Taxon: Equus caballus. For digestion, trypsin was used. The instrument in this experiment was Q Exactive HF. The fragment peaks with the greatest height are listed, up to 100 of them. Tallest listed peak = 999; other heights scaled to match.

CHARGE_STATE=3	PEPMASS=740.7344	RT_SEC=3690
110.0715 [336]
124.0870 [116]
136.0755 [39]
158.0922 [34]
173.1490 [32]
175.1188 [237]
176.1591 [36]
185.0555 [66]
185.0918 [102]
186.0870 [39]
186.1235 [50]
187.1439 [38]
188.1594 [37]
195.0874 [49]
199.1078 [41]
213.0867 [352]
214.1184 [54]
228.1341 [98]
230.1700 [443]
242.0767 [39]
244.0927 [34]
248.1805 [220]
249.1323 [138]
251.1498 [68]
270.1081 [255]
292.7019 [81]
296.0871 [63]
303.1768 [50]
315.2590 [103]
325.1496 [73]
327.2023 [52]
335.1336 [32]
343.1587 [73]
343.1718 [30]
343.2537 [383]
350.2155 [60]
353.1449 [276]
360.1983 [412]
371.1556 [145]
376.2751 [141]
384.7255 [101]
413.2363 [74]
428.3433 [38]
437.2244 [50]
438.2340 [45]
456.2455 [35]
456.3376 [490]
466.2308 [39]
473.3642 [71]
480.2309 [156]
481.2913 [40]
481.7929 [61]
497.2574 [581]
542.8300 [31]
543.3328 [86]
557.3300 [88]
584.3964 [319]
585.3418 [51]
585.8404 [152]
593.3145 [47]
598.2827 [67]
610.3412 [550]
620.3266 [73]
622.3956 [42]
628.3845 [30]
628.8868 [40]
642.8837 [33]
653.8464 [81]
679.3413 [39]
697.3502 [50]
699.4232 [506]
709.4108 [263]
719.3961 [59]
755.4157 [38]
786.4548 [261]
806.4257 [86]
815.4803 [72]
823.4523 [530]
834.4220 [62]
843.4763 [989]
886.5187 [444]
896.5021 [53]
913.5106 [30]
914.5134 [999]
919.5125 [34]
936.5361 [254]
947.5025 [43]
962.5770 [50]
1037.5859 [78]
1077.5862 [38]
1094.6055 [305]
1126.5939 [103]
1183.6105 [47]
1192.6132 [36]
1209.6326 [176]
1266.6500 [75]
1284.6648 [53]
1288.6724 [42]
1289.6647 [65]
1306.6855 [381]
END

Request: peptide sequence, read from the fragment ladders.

In neutral form, the 3+ precursor at m/z 740.7344 has a mass of 2219.181 Da.

The y series goes from the C-terminus, and its starting value is water plus a proton (19.018):
y1 175.1188: +156.1010 = R
y2 303.1768: +128.0580 = Q
y3 360.1983: +57.0215 = G
y4 497.2574: +137.0591 = H
y5 610.3412: +113.0838 = L/I
y6 709.4108: +99.0696 = V
y7 823.4523: +114.0415 = N
y8 936.5361: +113.0838 = L/I
y9 1037.5859: +101.0498 = T
y10 1094.6055: +57.0196 = G
y11 1209.6326: +115.0271 = D
y12 1306.6855: +97.0529 = P
Between the last y ion and the whole peptide (MH+): 913.50 = a gap (residues unknown)

For the b series, read from the N-terminus and start from a proton (1.007):
b1 343.2537: +342.2464 = L/I with the terminal +229.16
b2 456.3376: +113.0839 = L/I
b3 584.3964: +128.0588 = Q
b4 699.4232: +115.0268 = D
b5 786.4548: +87.0316 = S
b6 843.4763: +57.0215 = G
b7 914.5134: +71.0371 = A
b9 1126.5939: +212.0805 = a gap consistent with D + P
b10 1183.6105: +57.0166 = G
b11 1284.6648: +101.0543 = T

With a calculated mass of 2219.186 Da, (tmt)-LLQDSGAPDGTLNVIHGQR is the matched peptide. The ladders do not distinguish L from I.

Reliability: very strong, 99%
Ion assignments:
175.12: y1 +R
303.18: y2 +Q
360.20: y3 +G
497.26: y4 +H
249.13: y4^2
610.34: y5 +I
709.41: y6 +V
823.45: y7 +N
936.54: y8 +L
1037.59: y9 +T
1094.61: y10 +G
1209.63: y11 +D
1306.69: y12 +P
653.85: y12^2
343.25: b1 +(tmt)-L
456.34: b2 +L
584.40: b3 +Q
699.42: b4 +D
786.45: b5 +S
843.48: b6 +G
914.51: b7 +A
1126.59: b9 +PD
1183.61: b10 +G
1284.66: b11 +T
158.09: y1-NH3
343.17: y3-NH3
480.23: y4-NH3
593.31: y5-NH3
806.43: y7-NH3
919.51: y8-NH3
1077.59: y10-NH3
1192.61: y11-NH3
1288.67: y12-H2O
1289.66: y12-NH3
896.50: b7-H2O
1266.65: b11-H2O
315.26: a1
428.34: a2
815.48: a6
886.52: a7
185.09: int(PD-CO)
186.09: int(GQ)
186.12: int(NV-CO)
195.09: int(HG)
213.09: int(PD)
214.12: int(NV)
228.13: int(LN)
244.09: int(QD)
251.15: int(IH)
270.11: int(PDG)
327.20: int(LNV)
350.22: int(VIH)
371.16: int(PDGT)
598.28: int(PDGTLN)
110.07: Imm-H
230.17: intact tag